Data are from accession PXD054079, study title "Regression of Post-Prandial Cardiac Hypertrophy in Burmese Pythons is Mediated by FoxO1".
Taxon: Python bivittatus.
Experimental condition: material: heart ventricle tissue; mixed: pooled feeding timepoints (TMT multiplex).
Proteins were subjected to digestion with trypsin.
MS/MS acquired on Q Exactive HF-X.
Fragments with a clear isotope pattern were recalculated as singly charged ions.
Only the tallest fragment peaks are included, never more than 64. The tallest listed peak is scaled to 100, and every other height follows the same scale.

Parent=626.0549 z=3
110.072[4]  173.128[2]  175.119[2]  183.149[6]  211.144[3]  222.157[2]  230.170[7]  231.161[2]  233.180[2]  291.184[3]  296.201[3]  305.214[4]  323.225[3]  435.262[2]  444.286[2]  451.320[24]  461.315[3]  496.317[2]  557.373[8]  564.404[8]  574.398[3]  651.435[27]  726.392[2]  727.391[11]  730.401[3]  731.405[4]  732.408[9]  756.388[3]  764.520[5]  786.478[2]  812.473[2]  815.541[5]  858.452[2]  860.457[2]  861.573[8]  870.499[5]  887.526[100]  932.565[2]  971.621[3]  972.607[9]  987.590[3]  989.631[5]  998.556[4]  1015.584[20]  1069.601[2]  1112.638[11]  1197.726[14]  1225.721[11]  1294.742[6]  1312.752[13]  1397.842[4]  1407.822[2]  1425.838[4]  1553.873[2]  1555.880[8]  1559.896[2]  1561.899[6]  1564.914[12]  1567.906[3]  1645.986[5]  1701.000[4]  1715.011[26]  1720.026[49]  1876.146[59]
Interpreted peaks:
ion	m/z
y1 +K[TMTpro]	451.320
y2 +I	564.404
y3 +S	651.435
y4 +I	764.520
y5 +P	861.573
y6 +Q	989.631
b1 +[TMTpro]-R	461.315
b1^2	231.161
b2 +L	574.398
b5 +PTD	887.526
b6 +Q	1015.584
b7 +P	1112.638
b8 +I	1225.721
b9 +S	1312.752
b10 +I	1425.838
y6-18	971.621
y6-17	972.607
y10-18	1397.842
b2-17	557.373
b5-17	870.499
b5-18^2	435.262
b6-17	998.556
b9-18	1294.742
b10-18	1407.822
a6	987.590
a8	1197.726
parent	1876.146
int LP-28	183.149
int LP	211.144
cleaved tag	305.214
Best candidate: [TMTpro]-RLPTDQPISIK[TMTpro] - 0.99
Chemical formula: C72[13C]14H148N18[15N]4O23
Share of listed intensity explained: 66%
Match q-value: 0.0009
Order not fixed by the main ion series: P3-D5